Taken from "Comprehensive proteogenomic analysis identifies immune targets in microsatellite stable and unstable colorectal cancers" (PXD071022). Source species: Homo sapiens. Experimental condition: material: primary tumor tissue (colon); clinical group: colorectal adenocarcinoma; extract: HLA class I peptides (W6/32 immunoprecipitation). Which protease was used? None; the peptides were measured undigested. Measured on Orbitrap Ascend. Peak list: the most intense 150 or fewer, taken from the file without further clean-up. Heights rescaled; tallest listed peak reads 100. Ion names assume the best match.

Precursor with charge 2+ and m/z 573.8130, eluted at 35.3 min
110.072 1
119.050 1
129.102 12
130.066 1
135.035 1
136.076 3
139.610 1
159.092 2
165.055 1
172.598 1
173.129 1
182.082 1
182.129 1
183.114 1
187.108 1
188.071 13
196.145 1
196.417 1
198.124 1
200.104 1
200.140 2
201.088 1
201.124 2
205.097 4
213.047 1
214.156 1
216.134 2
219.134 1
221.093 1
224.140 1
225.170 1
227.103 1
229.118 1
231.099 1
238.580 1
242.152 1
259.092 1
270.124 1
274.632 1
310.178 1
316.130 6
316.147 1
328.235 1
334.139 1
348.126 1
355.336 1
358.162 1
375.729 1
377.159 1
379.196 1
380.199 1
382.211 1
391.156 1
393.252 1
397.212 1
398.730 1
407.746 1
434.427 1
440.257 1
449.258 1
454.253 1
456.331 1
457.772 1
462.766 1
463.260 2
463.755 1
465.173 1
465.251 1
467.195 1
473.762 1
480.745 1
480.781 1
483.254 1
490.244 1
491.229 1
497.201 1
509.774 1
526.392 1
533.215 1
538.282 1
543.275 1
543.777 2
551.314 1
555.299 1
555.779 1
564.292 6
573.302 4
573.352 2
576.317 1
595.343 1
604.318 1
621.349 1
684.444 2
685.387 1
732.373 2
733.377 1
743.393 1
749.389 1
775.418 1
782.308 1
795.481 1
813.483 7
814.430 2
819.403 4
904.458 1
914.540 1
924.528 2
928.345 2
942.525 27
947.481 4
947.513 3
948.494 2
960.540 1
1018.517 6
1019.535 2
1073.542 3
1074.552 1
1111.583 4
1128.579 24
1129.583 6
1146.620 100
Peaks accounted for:
| m/z | ion |
|---|---|
| 205.097 | y1 +W |
| 334.139 | y2 +E |
| 819.403 | y6 |
| 947.481 | y7 +K |
| 1018.517 | y8 +A |
| 509.774 | y8++ |
| 200.140 | b2 +KA |
| 328.235 | b3 +K |
| 456.331 | b4 +K |
| 684.444 | b6 +DL |
| 813.483 | b7 +E |
| 942.525 | b8 +E |
| 316.130 | y2-H2O |
| 182.129 | b2-H2O |
| 183.114 | b2-NH3 |
| 795.481 | b7-H2O |
| 398.730 | b7-NH3++ |
| 924.528 | b8-H2O |
| 462.766 | b8-H2O++ |
| 463.260 | b8-NH3++ |
| 1146.620 | precursor |
| 358.162 | int. DLE |
| 159.092 | imm. W |
Rank 1: KAKKDLEEW (high)
PTMs: none | Formula: C52H83N13O16 | Theoretical neutral mass: 1145.6081 Da | Error: +2.9 ppm | Matched intensity: 54% | Bonds covered: 7 of 8 | Taxon: Homo sapiens